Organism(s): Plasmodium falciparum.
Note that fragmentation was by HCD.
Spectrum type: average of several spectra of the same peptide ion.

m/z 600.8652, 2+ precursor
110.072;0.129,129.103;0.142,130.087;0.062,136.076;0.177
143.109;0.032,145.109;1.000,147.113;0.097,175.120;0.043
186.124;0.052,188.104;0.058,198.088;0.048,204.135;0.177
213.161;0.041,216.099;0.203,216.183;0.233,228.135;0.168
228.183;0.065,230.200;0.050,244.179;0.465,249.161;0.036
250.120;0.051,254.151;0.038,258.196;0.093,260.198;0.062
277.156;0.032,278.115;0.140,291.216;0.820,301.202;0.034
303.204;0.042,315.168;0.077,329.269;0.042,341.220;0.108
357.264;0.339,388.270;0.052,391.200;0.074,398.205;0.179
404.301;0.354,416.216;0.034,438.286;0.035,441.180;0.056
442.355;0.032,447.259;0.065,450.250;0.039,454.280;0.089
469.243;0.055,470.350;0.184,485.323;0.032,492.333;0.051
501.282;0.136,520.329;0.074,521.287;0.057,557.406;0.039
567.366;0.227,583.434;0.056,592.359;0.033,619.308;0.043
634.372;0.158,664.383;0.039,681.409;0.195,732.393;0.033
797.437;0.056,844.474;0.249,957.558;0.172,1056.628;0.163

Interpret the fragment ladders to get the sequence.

Taking the precursor at m/z 600.8652 with its charge of 2+, we get a neutral mass of 1199.716 Da.

y-ion ladder, read starting at the C-terminus, from H2O plus a proton (19.018):
y1 291.216: +272.198 = K(+144.10)
y2 404.301: +113.085 = L/I
y3 567.366: +163.065 = Y
y4 681.409: +114.043 = N
y5 844.474: +163.065 = Y
y6 957.558: +113.084 = L/I
The last y ion falls 243.17 short of MH+, which corresponds to V with the terminal +144.10

b series, N-terminal residue first, counted from a proton (1.007):
b1 244.179: +243.172 = V with the terminal +144.10
b2 357.264: +113.085 = L/I
b3 520.329: +163.065 = Y
b4 634.372: +114.043 = N
b5 797.437: +163.065 = Y
Subtract the last b ion from the whole peptide (MH+, less water): 385.28 = tentatively K(+144.10) + L/I, order unknown

We match the spectrum to (itraq4)-VIYNYLK(itraq4), calculated mass 1199.716 Da. The steps do not tell L from I, so the letters chosen there are not shown by the ladders.

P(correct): 0.99
Assignments: {"145.11": "cleaved tag", "291.22": "y1", "244.18": "b1", "404.30": "y2", "357.26": "b2", "844.47": "y5", "216.18": "a1", "567.37": "y3", "681.41": "y4", "136.08": "imm Y", "957.56": "y6", "634.37": "b4", "278.12": "internal YN", "520.33": "b3", "391.20": "internal IYN", "797.44": "b5", "441.18": "internal YNY", "492.33": "a3", "250.12": "internal YN-CO", "329.27": "a2", "664.38": "y4-NH3", "249.16": "internal IY-CO", "592.36": "prec-NH3(2+)", "277.16": "internal IY"}